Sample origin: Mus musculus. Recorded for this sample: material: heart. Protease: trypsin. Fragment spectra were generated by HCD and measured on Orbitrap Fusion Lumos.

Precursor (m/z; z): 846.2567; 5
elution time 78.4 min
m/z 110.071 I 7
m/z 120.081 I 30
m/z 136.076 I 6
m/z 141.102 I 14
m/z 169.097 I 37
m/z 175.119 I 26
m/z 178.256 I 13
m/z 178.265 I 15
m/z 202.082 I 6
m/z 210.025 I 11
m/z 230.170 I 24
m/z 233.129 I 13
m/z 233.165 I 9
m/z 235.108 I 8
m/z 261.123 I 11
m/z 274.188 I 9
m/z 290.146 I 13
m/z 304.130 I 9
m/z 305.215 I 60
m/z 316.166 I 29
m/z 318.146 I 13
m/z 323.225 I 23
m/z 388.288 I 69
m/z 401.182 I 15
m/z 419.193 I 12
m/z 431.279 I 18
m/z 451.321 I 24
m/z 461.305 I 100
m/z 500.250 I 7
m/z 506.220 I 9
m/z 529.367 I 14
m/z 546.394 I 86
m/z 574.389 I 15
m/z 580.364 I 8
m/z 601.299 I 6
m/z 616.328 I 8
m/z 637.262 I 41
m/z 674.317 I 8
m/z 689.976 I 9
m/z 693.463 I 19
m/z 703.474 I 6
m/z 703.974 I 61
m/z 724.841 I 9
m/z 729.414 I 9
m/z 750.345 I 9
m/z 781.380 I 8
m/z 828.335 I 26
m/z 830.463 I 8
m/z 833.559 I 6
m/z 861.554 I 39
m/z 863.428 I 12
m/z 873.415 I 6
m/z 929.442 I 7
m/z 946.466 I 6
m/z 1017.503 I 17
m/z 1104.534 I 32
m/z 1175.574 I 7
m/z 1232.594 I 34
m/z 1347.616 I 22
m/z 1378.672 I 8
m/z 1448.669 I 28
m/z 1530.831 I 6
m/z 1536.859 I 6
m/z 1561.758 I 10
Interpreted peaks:
- 175.119: y1
- 290.146: y2
- 419.193: y3
- 506.220: y4
- 637.262: y5
- 750.345: y6
- 863.428: y7
- 546.394: b2
- 861.554: b5
- 431.279: b5(2+)
- 703.974: b7(2+)
- 401.182: y3-H2O
- 946.466: y8-CH4SO
- 1017.503: y9-CH4SO
- 1104.534: y10-CH4SO
- 1175.574: y11-CH4SO
- 1232.594: y12-CH4SO
- 1347.616: y13-CH4SO
- 1448.669: y14-CH4SO
- 1561.758: y15-CH4SO
- 529.367: b2-NH3
- 833.559: a5
- 316.166: internal PAF
- 318.146: internal PYG
- 693.463: internal FIK(+304.21)
- 120.081: Imm-F
- 136.076: Imm-Y
- 305.215: whole tag
Likeliest peptide: LK(+304.21)PAFIK(+304.21)PYGTVTAANSSFLTDGASAM(+15.99)LIMSEDR - 85%
Matched intensity: 55%
Cleavages seen: 10 of 33
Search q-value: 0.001
Taxon: Mus musculus
Measured neutral mass: 4226.247 Da